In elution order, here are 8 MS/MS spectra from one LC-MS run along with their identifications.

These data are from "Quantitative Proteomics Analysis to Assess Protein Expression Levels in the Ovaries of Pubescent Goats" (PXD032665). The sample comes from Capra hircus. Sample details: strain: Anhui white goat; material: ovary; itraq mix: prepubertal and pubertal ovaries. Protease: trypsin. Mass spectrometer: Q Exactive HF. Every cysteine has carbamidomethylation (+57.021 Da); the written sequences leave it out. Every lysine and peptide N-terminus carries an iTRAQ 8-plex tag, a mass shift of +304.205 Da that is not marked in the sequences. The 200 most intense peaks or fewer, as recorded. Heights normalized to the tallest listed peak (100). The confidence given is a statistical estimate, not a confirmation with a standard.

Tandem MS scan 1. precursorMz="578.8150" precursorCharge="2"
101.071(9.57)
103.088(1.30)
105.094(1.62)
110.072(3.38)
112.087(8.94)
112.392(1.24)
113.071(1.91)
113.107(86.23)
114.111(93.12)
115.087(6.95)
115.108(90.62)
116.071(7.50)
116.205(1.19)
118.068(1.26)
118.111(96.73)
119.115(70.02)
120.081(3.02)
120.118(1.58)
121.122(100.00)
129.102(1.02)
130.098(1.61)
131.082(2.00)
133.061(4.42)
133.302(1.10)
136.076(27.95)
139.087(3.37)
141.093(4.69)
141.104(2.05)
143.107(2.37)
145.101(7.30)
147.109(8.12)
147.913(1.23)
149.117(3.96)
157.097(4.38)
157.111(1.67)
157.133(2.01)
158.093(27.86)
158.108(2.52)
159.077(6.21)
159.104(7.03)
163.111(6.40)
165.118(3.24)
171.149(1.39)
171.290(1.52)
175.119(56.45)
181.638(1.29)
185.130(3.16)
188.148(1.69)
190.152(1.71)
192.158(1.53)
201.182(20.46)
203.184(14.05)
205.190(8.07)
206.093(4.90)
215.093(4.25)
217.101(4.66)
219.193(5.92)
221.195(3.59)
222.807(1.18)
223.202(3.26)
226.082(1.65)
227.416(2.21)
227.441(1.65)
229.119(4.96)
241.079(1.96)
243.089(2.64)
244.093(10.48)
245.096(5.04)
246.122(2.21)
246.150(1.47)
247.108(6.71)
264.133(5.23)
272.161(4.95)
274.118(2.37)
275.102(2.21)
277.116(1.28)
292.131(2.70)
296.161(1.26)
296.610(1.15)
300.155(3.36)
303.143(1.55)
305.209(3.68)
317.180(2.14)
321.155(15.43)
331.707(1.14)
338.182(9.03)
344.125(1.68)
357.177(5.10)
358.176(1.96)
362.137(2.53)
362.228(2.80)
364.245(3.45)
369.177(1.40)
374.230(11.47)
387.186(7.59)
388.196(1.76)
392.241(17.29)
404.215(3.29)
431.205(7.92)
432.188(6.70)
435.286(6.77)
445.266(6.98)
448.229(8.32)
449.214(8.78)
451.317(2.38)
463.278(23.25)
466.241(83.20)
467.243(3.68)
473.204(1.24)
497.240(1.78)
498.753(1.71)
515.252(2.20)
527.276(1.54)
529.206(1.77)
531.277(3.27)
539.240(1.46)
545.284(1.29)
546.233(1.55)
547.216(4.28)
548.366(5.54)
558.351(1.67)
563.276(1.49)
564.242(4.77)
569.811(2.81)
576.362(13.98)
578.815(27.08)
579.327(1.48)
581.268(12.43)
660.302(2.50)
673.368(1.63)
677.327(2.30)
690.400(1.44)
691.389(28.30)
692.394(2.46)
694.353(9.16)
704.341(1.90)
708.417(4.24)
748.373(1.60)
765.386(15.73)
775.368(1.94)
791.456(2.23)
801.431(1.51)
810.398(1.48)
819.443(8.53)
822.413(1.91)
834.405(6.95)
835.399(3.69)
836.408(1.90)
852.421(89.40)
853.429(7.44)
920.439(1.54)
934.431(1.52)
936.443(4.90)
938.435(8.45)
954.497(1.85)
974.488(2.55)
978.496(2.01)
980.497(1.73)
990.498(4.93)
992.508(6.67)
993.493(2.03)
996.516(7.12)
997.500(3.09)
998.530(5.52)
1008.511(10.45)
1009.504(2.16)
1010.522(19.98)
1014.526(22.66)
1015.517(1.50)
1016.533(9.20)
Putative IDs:
#1 SALDQYR (prob. 0.99)
PTMs: only the fixed ones | Bond coverage: 6 of 6 | Order taken from the database: none
Interpreted peaks:
121.12: reporter ion
118.11: reporter ion
114.11: reporter ion
115.11: reporter ion
113.11: reporter ion
466.24: y3
119.12: reporter ion
175.12: y1
691.39: b4
136.08: Imm-Y
158.09: y1-NH3
578.82: p++
463.28: b2
392.24: b1
765.39: y6
321.16: y2-NH3
576.36: b3
581.27: y4
244.09: internal DQ
101.07: Imm-Q
694.35: y5
338.18: y2
112.09: Imm-R-NH3
449.21: y3-NH3
819.44: b5
448.23: y3-H2O
445.27: b2-H2O
435.29: a2
548.37: a3
357.18: internal LDQ
229.12: internal LD
564.24: y4-NH3
305.21: intact tag
467.24: y3 isotope
364.25: a1
300.16: internal ALD
185.13: internal AL
569.81: p-H2O++
692.39: b4 isotope
677.33: y5-NH3
791.46: a5
157.13: internal AL-CO
558.35: b3-H2O
673.37: b4-H2O
748.37: y6-NH3
120.12: reporter ion
801.43: b5-H2O

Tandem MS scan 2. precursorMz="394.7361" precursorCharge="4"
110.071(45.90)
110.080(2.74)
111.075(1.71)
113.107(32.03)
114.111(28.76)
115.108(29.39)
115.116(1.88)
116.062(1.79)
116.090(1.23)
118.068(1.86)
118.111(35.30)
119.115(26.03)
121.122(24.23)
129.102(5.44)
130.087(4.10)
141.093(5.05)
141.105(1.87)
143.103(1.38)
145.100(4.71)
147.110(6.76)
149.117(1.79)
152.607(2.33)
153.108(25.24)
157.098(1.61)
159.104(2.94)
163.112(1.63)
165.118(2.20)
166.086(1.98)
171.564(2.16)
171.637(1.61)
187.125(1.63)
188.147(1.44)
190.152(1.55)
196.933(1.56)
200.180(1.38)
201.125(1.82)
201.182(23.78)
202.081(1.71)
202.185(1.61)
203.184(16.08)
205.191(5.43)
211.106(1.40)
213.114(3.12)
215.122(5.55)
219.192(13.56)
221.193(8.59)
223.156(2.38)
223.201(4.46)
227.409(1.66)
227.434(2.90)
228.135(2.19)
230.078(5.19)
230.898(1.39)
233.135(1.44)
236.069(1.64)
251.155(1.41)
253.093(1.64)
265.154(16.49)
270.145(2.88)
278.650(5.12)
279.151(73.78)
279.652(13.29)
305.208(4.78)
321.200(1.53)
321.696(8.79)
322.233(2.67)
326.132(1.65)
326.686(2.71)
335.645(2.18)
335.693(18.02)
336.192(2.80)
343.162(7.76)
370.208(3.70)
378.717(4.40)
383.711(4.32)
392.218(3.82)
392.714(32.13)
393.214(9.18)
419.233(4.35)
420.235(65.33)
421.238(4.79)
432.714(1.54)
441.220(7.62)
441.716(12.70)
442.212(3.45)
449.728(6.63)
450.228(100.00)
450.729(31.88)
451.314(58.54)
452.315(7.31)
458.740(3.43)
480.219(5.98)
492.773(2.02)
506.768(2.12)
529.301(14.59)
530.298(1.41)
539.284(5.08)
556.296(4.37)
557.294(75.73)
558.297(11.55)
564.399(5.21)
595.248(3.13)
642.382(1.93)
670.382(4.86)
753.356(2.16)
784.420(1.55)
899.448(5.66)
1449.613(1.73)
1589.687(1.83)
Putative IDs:
#1 DHINDIIK (prob. 0.99)
PTMs: only the fixed ones | Bond coverage: 7 of 7 | Order taken from the database: none
Interpreted peaks:
450.23: b5++
557.29: b2
279.15: b2++
420.24: b1
451.31: y1
110.07: Imm-H
118.11: reporter ion
392.71: b4++
113.11: reporter ion
450.73: b5++ isotope
115.11: reporter ion
114.11: reporter ion
119.12: reporter ion
121.12: reporter ion
335.69: b3++
529.30: a2
279.65: b2++ isotope
441.72: b5-NH3++
558.30: b2 isotope
393.21: b4++ isotope
343.16: internal IND
441.22: b5-H2O++
452.32: y1 isotope
480.22: internal HIND
899.45: b5
564.40: y2
230.08: internal ND
539.28: b2-H2O
670.38: b3
421.24: b1 isotope
383.71: b4-H2O++
270.15: b2-H2O++
336.19: b3++ isotope
326.69: b3-H2O++
506.77: b6++
642.38: a3
115.12: reporter ion
111.08: Imm-H isotope
202.08: internal ND-CO
784.42: b4

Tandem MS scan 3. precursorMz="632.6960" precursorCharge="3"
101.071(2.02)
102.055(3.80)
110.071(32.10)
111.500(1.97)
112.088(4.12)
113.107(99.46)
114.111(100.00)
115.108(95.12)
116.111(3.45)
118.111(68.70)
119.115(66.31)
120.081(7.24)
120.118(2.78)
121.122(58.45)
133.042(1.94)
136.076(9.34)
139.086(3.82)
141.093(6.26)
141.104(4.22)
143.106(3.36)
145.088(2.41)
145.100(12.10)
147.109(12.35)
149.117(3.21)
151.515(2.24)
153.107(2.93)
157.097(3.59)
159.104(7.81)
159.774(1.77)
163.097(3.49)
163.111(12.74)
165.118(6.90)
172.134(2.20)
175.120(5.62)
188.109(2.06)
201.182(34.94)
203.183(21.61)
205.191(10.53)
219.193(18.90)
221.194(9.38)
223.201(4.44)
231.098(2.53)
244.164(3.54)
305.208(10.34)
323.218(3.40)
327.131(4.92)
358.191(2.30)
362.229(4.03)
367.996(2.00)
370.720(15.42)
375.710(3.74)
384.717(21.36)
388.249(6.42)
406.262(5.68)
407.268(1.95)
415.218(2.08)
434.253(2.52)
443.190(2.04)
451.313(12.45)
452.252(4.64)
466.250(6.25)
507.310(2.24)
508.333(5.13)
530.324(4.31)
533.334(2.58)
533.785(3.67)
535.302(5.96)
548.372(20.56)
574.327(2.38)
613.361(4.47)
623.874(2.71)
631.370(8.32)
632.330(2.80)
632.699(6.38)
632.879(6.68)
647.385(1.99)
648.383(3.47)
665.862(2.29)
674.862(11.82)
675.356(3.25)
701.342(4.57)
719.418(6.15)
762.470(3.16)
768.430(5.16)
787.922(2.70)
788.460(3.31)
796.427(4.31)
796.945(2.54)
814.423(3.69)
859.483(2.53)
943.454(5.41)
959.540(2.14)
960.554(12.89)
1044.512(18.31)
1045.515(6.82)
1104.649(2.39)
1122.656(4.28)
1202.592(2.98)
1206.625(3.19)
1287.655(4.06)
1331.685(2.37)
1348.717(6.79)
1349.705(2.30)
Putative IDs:
#1 TEIAFRPNDPK (prob. 0.90)
PTMs: only the fixed ones | Bond coverage: 6 of 10 | Order taken from the database: F5-D9
Interpreted peaks:
114.11: reporter ion
113.11: reporter ion
115.11: reporter ion
118.11: reporter ion
119.12: reporter ion
121.12: reporter ion
548.37: y2
451.31: y1
674.86: b9++
1348.72: b9
632.70: p+++
719.42: b4
535.30: b2
406.26: b1
112.09: Imm-R-NH3
102.06: Imm-E
648.38: b3
116.11: reporter ion
120.12: reporter ion
1331.69: b9-NH3
665.86: b9-H2O++
507.31: a2
407.27: b1 isotope

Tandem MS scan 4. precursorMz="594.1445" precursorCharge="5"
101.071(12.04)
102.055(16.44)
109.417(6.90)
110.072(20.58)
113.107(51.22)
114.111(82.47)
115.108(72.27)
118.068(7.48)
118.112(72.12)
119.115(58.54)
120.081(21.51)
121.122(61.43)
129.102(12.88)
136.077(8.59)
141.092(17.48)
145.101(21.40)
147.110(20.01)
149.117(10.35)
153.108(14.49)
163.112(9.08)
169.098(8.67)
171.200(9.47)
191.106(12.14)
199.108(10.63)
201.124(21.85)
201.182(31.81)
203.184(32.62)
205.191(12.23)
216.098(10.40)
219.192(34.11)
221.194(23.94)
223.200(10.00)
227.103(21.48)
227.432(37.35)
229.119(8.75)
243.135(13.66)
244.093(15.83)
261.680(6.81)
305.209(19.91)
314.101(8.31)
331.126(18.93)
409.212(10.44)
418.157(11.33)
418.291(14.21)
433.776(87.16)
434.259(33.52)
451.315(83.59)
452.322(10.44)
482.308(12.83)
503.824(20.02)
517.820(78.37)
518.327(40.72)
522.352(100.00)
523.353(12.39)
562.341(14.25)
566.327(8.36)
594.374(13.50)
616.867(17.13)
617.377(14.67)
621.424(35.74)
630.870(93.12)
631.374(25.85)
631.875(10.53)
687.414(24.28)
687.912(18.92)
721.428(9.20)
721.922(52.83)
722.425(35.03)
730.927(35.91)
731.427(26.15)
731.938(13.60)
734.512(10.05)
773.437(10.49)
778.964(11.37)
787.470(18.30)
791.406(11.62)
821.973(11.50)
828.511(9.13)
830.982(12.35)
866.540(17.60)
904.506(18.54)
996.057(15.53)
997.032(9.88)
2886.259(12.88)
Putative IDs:
#1 EKPAPELSLSSQDLELVAK (prob. 0.99)
PTMs: only the fixed ones | Bond coverage: 14 of 18 | Order taken from the database: P5-E6, S11-D13, L14-E15
Interpreted peaks:
522.35: y2
630.87: b6++
433.78: b2++
451.32: y1
114.11: reporter ion
517.82: b4++
115.11: reporter ion
118.11: reporter ion
121.12: reporter ion
119.12: reporter ion
721.92: b8-H2O++
113.11: reporter ion
518.33: b4++ isotope
730.93: b8++
621.42: y3
722.43: b8-H2O++ isotope
434.26: b1
731.43: b8++ isotope
631.37: b6++ isotope
687.41: b7++
201.12: internal LS
227.10: internal PE
305.21: intact tag
331.13: internal SQD
687.91: b7++ isotope
787.47: b9++
866.54: b2
102.06: Imm-E
244.09: internal QD
996.06: b13++
243.14: internal EL
482.31: b3++
523.35: y2 isotope
830.98: b10++
101.07: Imm-Q
821.97: b10-H2O++
778.96: b9-NH3++
418.16: internal SSQD
199.11: internal PE-CO
631.88: b6++ 2nd isotope
452.32: y1 isotope
216.10: internal SQ
734.51: y4
229.12: internal DL
169.10: internal PA
261.68: y2++

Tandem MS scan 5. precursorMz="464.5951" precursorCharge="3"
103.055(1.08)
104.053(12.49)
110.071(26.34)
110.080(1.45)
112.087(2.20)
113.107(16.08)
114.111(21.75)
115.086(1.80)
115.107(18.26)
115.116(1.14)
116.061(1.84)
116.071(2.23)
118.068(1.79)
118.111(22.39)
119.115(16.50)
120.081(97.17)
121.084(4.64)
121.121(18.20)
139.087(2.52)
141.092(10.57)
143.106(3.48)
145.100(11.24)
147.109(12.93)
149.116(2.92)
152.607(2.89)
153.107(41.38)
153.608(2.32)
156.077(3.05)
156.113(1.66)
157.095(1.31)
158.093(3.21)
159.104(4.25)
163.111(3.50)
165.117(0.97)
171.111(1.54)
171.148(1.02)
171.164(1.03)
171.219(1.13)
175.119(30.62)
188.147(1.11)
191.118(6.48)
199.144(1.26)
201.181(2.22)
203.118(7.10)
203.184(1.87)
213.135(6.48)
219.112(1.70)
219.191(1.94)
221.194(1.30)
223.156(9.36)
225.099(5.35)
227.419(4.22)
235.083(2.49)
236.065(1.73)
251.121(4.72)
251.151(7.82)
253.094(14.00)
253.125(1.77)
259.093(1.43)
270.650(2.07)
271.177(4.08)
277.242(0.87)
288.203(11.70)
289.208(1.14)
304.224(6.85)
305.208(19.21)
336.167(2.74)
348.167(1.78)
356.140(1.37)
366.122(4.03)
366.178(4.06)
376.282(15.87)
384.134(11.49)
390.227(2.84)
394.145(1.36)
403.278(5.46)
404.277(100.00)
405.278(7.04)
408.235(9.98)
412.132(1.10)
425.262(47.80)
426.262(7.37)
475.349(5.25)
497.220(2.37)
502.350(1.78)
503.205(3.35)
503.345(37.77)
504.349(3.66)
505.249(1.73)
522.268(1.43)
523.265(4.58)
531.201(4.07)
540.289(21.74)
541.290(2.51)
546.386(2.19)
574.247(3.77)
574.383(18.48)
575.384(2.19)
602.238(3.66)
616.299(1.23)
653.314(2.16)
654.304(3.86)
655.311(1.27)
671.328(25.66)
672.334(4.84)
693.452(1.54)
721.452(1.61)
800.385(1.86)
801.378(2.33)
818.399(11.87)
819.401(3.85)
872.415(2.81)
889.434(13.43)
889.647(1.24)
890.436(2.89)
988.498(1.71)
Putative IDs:
#1 VVAFMDHIR (prob. 0.99)
PTMs: only the fixed ones | Bond coverage: 8 of 8 | Order taken from the database: none
Interpreted peaks:
404.28: b1
425.26: y3
503.35: b2
175.12: y1
110.07: Imm-H
671.33: y5
118.11: reporter ion
114.11: reporter ion
540.29: y4
574.38: b3
115.11: reporter ion
121.12: reporter ion
119.12: reporter ion
113.11: reporter ion
376.28: a1
253.09: internal DH
889.43: y7
104.05: Imm-M
818.40: y6
288.20: y2
384.13: internal MDH
408.24: y3-NH3
223.16: internal HI-CO
251.15: internal HI
426.26: y3 isotope
405.28: b1 isotope
191.12: internal AF-CO
213.14: y3++
225.10: internal DH-CO
475.35: a2
672.33: y5 isotope
523.27: y4-NH3
271.18: y2-NH3
531.20: internal FMDH
366.18: internal DHI
654.30: y5-NH3
819.40: y6 isotope
504.35: b2 isotope
158.09: y1-NH3
890.44: y7 isotope
872.42: y7-NH3
336.17: y5++
541.29: y4 isotope
497.22: internal MDHI
801.38: y6-NH3
112.09: Imm-R-NH3
575.38: b3 isotope
546.39: a3
653.31: y5-H2O
270.65: y4++
800.39: y6-H2O
988.50: y8
219.11: internal AF
721.45: b4
171.11: internal VA
394.15: internal FMD
655.31: y5-NH3 isotope
115.12: reporter ion
289.21: y2 isotope

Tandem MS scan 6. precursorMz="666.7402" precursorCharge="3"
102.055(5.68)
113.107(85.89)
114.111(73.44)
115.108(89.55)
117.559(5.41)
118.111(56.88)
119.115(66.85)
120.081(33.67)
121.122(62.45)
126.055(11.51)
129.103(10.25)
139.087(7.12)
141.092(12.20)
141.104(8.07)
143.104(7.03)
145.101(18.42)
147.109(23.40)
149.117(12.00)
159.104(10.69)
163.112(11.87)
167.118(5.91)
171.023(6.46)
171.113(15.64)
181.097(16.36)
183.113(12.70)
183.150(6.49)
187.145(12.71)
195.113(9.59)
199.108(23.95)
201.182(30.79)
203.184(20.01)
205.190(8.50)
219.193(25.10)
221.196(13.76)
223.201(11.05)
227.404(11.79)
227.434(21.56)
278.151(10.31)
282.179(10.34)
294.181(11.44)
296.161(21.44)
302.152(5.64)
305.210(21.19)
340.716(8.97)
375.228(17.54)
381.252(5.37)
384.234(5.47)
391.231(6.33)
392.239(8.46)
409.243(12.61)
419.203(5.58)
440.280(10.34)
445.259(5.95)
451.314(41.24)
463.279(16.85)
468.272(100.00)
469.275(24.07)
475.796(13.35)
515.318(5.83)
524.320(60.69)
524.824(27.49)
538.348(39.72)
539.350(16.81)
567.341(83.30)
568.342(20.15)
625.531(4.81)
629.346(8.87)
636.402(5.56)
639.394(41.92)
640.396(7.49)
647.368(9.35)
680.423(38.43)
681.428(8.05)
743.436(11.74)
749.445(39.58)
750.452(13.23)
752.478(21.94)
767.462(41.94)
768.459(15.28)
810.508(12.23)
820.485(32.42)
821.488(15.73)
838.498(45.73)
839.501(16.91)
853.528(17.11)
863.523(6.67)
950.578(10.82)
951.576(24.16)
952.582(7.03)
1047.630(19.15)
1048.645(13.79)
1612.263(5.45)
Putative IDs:
#1 YVISAIPPTLTSK (prob. 0.99)
PTMs: only the fixed ones | Bond coverage: 12 of 12 | Species: Capra hircus | Order taken from the database: none
Interpreted peaks:
468.27: b1
115.11: reporter ion
113.11: reporter ion
567.34: b2
114.11: reporter ion
119.12: reporter ion
121.12: reporter ion
524.32: y7++
118.11: reporter ion
838.50: b5
767.46: b4
639.39: y3
451.31: y1
538.35: y2
749.45: b4-H2O
680.42: b3
820.49: b5-H2O
524.82: y7++ isotope
951.58: b6
469.28: b1 isotope
199.11: internal PT
752.48: y4
296.16: internal PPT
305.21: intact tag
568.34: b2 isotope
1047.63: y7
853.53: y5
839.50: b5 isotope
539.35: y2 isotope
181.10: internal PT-H2O
821.49: b5-H2O isotope
171.11: internal PT-CO
768.46: b4 isotope
475.80: y6++
750.45: b4-H2O isotope
409.24: internal IPPT
950.58: y6
282.18: internal AIP
440.28: a1
278.15: internal PPT-H2O
195.11: internal PP
681.43: b3 isotope
640.40: y3 isotope
952.58: b6 isotope
167.12: internal PP-CO
515.32: y7-H2O++

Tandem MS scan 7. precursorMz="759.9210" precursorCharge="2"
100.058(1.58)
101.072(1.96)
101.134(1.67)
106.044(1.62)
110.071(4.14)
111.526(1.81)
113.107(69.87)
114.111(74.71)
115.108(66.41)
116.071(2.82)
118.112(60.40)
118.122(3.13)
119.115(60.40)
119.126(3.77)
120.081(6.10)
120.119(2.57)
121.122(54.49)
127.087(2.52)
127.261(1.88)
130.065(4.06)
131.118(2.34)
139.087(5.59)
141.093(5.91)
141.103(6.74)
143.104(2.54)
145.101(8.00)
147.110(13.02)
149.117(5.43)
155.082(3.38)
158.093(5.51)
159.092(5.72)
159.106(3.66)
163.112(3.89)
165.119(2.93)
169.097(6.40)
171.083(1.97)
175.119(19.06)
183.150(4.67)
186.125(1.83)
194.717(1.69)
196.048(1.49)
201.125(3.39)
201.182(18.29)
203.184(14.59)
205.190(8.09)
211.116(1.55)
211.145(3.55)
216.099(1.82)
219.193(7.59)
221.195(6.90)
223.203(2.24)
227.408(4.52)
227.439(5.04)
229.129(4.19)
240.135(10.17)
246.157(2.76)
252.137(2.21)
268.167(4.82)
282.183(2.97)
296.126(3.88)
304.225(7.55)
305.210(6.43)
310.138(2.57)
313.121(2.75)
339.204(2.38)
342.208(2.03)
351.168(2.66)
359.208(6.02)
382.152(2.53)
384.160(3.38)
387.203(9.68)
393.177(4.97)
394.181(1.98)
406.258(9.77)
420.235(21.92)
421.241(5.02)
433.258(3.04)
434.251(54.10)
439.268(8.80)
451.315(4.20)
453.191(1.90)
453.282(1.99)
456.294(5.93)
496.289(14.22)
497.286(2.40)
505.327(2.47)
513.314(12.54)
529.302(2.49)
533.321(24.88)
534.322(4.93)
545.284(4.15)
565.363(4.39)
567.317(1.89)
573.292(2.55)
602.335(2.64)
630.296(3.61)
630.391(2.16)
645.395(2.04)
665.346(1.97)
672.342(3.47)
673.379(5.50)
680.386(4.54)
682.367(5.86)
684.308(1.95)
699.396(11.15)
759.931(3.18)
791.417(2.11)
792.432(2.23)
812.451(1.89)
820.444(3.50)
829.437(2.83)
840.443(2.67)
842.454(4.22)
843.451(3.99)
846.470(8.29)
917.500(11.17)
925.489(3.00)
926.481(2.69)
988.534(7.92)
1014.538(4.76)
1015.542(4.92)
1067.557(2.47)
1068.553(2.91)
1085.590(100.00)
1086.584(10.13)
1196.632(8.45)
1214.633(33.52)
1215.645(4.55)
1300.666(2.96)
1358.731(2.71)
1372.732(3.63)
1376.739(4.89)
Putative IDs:
#1 EPAAFWGPLAR (prob. 0.99)
PTMs: only the fixed ones | Bond coverage: 9 of 10 | Species: Capra hircus | Order taken from the database: P8-L9
Interpreted peaks:
1085.59: y10
114.11: reporter ion
113.11: reporter ion
115.11: reporter ion
118.11: reporter ion
119.12: reporter ion
121.12: reporter ion
434.25: b1
175.12: y1
496.29: y5-NH3
513.31: y5
917.50: y8
699.40: y6
240.14: internal PAA
1086.58: y10 isotope
406.26: a1
387.20: internal PAAF
439.27: y4-NH3
846.47: y7
988.53: y9
141.10: internal PA-CO
169.10: internal PA
456.29: y4
682.37: y6-NH3
159.09: Imm-W
158.09: y1-NH3
673.38: b4
268.17: internal GPL
183.15: internal PL-CO
229.13: y2-NH3
211.15: internal PL
820.44: b5
155.08: internal GP
118.12: reporter ion
282.18: internal PLA
1068.55: y10-NH3
829.44: y7-NH3
246.16: y2
602.34: b3
120.12: reporter ion
127.09: internal GP-CO
339.20: internal GPLA
342.21: y3-NH3

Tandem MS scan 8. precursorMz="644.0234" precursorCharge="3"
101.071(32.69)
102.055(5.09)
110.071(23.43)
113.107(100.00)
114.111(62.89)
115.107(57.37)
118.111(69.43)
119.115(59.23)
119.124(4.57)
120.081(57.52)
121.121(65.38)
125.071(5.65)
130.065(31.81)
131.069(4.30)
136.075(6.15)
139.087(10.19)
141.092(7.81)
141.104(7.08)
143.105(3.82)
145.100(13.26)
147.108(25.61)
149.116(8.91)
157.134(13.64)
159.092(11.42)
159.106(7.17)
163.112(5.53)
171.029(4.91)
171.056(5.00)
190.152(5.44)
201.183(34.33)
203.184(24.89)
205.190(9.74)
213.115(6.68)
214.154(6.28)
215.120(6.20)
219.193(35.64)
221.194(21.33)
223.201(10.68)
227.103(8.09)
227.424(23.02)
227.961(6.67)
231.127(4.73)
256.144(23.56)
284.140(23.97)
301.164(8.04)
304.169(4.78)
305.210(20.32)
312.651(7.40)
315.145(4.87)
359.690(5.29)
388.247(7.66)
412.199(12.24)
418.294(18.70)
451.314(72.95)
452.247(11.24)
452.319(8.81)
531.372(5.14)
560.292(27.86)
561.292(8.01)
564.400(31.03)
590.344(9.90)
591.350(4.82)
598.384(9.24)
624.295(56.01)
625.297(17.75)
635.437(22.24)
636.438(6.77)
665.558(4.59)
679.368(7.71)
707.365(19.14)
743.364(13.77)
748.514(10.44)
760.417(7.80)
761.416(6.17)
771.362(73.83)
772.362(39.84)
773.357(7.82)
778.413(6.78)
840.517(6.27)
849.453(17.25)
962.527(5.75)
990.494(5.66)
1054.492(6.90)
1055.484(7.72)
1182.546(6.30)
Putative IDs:
#1 M(ox)GDFPWQIAIK (prob. 0.99)
PTMs: oxidation on M1 | Bond coverage: 8 of 10 | Order taken from the database: G2-D3, P5-W6
Interpreted peaks:
113.11: reporter ion
771.36: b4
451.31: y1
118.11: reporter ion
121.12: reporter ion
114.11: reporter ion
119.12: reporter ion
115.11: reporter ion
624.30: b3
772.36: b4 isotope
101.07: Imm-Q
564.40: y2
560.29: b3-CH4SO
635.44: y3
305.21: intact tag
707.37: b4-CH4SO
625.30: b3 isotope
743.36: a4
412.20: internal PWQ
159.09: Imm-W
452.25: b1
748.51: y4
452.32: y1 isotope
561.29: b3-CH4SO isotope
1054.49: b6
636.44: y3 isotope
1182.55: b7
990.49: b6-CH4SO